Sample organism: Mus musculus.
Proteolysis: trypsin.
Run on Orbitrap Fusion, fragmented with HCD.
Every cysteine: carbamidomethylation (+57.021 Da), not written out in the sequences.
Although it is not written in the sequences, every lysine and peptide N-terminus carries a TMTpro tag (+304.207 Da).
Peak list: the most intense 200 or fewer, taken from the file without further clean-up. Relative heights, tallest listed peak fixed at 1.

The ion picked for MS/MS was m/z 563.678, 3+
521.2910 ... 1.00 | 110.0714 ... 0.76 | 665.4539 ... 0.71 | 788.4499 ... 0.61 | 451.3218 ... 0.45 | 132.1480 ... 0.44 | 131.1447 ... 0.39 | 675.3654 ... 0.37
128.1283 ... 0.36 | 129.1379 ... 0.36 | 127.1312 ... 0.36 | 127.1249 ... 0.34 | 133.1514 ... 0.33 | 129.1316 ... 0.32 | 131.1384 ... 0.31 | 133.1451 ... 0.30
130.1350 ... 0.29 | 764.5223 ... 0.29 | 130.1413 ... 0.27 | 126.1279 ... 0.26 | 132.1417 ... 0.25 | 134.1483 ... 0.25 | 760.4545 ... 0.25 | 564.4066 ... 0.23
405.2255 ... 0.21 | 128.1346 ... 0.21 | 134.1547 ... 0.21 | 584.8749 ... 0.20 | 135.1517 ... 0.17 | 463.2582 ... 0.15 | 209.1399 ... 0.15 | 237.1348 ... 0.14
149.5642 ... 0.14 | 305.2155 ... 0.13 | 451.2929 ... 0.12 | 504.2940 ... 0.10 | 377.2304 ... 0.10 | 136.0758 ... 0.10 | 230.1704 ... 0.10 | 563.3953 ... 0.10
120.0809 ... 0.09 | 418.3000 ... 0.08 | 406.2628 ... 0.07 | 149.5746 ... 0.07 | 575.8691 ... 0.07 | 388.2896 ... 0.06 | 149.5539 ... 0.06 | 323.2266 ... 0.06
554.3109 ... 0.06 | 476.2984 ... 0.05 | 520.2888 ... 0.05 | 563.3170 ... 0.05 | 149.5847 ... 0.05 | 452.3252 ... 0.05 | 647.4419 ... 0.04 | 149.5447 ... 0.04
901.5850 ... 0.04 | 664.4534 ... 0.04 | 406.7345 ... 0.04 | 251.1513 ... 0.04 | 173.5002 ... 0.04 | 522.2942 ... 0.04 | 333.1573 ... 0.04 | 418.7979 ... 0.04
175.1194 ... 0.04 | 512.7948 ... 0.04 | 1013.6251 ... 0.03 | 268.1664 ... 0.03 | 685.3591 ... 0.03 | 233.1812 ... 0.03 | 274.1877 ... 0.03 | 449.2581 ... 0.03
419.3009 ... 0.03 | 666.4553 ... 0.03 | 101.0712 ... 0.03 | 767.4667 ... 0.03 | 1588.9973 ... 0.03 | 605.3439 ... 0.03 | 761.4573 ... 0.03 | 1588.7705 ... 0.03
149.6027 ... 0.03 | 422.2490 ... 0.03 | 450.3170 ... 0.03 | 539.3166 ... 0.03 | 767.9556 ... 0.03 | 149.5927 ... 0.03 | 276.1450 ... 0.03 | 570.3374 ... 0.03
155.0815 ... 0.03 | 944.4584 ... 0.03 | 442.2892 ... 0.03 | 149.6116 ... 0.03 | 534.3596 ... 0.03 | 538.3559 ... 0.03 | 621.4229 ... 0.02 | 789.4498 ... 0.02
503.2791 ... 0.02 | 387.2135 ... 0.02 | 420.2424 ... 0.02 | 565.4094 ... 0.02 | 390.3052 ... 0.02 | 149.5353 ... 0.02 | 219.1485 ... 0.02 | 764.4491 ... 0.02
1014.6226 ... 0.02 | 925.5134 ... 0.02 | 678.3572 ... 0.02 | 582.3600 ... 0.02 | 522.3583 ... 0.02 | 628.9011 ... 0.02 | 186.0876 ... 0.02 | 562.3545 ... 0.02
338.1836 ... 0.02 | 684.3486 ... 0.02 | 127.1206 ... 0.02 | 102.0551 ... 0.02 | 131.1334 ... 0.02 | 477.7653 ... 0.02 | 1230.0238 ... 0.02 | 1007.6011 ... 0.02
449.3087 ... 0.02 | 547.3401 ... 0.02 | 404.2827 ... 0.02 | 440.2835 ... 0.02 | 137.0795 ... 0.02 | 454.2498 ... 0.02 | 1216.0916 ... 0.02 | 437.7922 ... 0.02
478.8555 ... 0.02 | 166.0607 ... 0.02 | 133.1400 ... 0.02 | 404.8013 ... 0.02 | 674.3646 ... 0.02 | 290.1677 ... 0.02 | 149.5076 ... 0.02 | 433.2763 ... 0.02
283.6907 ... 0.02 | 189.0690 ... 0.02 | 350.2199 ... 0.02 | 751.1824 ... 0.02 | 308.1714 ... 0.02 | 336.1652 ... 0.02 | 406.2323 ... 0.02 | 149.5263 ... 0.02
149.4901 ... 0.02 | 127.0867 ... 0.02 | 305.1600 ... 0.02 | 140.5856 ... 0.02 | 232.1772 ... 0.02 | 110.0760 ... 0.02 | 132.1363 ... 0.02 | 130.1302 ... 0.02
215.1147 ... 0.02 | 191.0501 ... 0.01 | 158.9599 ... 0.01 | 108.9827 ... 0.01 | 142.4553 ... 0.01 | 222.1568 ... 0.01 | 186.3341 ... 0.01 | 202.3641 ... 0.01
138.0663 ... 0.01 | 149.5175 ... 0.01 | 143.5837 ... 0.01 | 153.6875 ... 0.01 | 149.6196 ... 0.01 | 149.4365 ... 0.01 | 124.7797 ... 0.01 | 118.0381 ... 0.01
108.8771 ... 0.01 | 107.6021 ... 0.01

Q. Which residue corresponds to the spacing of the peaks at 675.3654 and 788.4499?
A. Gap 113.0845: leucine or isoleucine (L/I), residue mass 113.0841.

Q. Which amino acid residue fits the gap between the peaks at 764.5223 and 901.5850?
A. The step is 137.0627; histidine (H) has residue mass 137.0589 and matches it.

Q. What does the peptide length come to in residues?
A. A total of 10 residues.

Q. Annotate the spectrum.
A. 110.0714 is immonium H, 126.1279 is reporter, 127.0867 is int. PG-CO, 127.1206 is reporter, 127.1249 is reporter, 127.1312 is reporter, 128.1283 is reporter, 128.1346 is reporter, 129.1316 is reporter, 129.1379 is reporter, 130.1302 is reporter, 130.1350 is reporter, 130.1413 is reporter, 131.1334 is reporter, 131.1384 is reporter, 131.1447 is reporter, 132.1363 is reporter, 132.1417 is reporter, 132.1480 is reporter, 133.1400 is reporter, 133.1451 is reporter, 133.1514 is reporter, 134.1483 is reporter, 134.1547 is reporter, 135.1517 is reporter, 155.0815 is int. PG, 209.1399 is int. HV-CO, 237.1348 is int. HV, 251.1513 is int. IH, 268.1664 is int. PGI, 305.2155 is whole tag, 308.1714 is int. GIH, 338.1836 is int. HVT, 350.2199 is int. IHV, 405.2255 is int. PGIH, 406.2323 is int. PGIH isotope, 406.2628 is b1, 442.2892 is y5-H2O++, 451.2929 is y5++, 451.3218 is y1, 452.3252 is y1 isotope, 454.2498 is b6-H2O++, 463.2582 is b6++, 503.2791 is b2-H2O, 504.2940 is int. PGIHV, 512.7948 is b7++, 521.2910 is b2, 522.2942 is b2 isotope, 554.3109 is b8-H2O++, 575.8691 is y8-H2O++, 584.8749 is y8++, 605.3439 is int. PGIHVT, 647.4419 is y3-H2O, 665.4539 is y3, 666.4553 is y3 isotope, 675.3654 is b4, 760.4545 is a5, 761.4573 is a5 isotope, 764.5223 is y4, 788.4499 is b5, 789.4498 is b5 isotope, 901.5850 is y5, 925.5134 is b6

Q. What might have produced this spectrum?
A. TDPGIHVTLK
Assignment confidence: confident

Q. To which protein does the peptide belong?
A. Collagen alpha-2(V) chain (Col5a2, Q3U962), residues 1262 to 1271.

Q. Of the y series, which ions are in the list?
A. y1, y3, y4, y5 and y8.

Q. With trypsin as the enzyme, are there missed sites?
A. There are none.